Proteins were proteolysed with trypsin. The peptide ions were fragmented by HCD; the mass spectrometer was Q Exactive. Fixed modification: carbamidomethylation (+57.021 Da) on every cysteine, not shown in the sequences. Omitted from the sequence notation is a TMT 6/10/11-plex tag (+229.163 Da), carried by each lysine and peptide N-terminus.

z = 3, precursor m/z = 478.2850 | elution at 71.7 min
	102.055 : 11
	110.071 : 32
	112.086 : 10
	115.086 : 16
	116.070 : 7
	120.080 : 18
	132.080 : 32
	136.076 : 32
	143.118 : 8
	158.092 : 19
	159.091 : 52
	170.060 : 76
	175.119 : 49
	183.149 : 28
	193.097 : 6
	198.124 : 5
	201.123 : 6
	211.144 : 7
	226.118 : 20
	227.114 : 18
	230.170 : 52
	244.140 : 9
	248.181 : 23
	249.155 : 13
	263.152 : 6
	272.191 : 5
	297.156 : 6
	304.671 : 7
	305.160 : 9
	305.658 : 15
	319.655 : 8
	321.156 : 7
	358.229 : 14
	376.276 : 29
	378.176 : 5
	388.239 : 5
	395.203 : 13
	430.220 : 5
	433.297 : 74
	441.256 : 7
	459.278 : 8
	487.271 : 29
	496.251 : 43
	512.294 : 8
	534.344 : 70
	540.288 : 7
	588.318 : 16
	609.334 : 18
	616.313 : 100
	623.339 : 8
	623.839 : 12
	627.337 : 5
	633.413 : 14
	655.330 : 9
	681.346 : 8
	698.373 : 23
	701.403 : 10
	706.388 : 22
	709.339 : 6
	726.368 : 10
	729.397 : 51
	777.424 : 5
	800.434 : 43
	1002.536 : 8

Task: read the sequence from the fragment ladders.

A neutral mass of 1431.833 Da follows from the precursor at m/z 478.2850 with charge 3+.

With water plus a proton (19.018) as the starting point, the y ladder from the C-terminus reads:
y1 376.276: +357.258 = K(+229.16)
y2 433.297: +57.021 = G
y3 534.344: +101.047 = T
y4 633.413: +99.069 = V
End of the y ladder to MH+: 799.43 = residues left unassigned

b series (read from the N-terminus; start 1.007, a proton):
b1 358.229: +357.222 = Q with the terminal +229.16
b2 487.271: +129.042 = E
b3 616.313: +129.042 = E
b4 729.397: +113.084 = L/I
b5 800.434: +71.037 = A

The spectrum matches QEEIAVTGK, whose calculated mass is 1431.834 Da. The masses do not tell L from I, so that choice is not read from the ladders.

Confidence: 99%
Assigned peaks:
102.055	imm. E
230.170	tag ion
358.229	b1
376.276	y1
433.297	y2
459.278	a2
487.271	b2
534.344	y3
588.318	a3
616.313	b3
633.413	y4
701.403	a4
729.397	b4
800.434	b5